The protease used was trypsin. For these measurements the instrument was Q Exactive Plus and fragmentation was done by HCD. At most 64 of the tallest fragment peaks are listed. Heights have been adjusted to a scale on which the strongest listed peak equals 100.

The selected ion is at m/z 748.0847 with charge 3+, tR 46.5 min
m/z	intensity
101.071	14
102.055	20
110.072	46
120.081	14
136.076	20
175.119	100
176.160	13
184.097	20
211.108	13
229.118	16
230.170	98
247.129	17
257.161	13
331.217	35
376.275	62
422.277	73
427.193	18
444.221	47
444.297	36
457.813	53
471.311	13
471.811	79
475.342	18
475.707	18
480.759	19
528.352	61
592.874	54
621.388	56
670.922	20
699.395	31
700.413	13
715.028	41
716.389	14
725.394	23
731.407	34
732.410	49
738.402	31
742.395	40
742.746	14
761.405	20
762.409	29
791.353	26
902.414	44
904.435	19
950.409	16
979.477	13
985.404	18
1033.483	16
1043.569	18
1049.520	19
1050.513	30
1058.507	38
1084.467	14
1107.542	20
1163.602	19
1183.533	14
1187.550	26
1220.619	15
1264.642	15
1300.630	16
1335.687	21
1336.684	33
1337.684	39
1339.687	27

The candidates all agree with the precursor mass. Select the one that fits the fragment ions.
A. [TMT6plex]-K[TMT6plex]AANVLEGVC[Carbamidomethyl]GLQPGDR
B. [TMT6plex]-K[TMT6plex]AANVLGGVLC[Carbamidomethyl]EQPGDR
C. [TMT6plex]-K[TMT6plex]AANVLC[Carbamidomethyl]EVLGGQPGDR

Which one? A, [TMT6plex]-K[TMT6plex]AANVLEGVC[Carbamidomethyl]GLQPGDR. The b and y ions that match come to 12 for A, 7 for B and 7 for C.

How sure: 99%
Annotated peaks:
175.12 y1
230.17 whole tag
471.81 b5^2+
422.28 b4^2+
528.35 b6^2+
621.39 b8^2+
592.87 b7^2+
444.22 y4
902.41 y8
1058.51 y10
1187.55 y11
102.06 Imm-E
670.92 b9^2+
427.19 y4-NH3
1300.63 y12
101.07 Imm-Q